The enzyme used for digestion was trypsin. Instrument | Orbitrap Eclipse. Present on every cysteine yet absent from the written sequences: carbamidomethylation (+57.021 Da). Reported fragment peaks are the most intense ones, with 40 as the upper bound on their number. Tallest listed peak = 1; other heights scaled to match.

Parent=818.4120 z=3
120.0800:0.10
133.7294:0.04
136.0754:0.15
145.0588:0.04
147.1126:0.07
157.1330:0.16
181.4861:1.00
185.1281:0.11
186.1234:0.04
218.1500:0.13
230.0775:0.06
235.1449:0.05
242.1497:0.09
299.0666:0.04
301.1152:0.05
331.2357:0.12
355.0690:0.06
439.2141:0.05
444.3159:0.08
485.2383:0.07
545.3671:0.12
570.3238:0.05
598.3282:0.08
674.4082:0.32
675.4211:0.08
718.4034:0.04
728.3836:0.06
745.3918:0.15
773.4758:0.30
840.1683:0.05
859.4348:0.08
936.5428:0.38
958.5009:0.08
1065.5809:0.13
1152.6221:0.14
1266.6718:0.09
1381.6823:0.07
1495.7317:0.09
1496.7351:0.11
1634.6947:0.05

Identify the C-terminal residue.
Lysine, symbol K.

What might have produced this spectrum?
#1 ALGAGDLFNVNDNSEYVETIIAK, probability 0.99

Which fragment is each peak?
120.0800 = imm(F), 136.0754 = imm(Y), 147.1126 = y1, 157.1330 = a2, 185.1281 = b2, 218.1500 = y2, 230.0775 = int. ND, 242.1497 = b3, 301.1152 = int. GAGD, 331.2357 = y3, 444.3159 = y4, 485.2383 = b6, 545.3671 = y5, 570.3238 = a7, 598.3282 = b7, 674.4082 = y6, 745.3918 = b8, 773.4758 = y7, 859.4348 = b9, 936.5428 = y8, 958.5009 = b10, 1065.5809 = y9, 1152.6221 = y10, 1266.6718 = y11, 1381.6823 = y12, 1495.7317 = y13, 1496.7351 = y13 iso1

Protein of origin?
26S proteasome non-ATPase regulatory subunit 1 (PSMD1, Q99460), residues 81 to 103.

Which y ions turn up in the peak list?
y1, y2, y3, y4, y5, y6, y7, y8, y9, y10, y11, y12 and y13.

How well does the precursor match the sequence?
From the calculated m/z, 818.4113, an error of +0.8 ppm follows.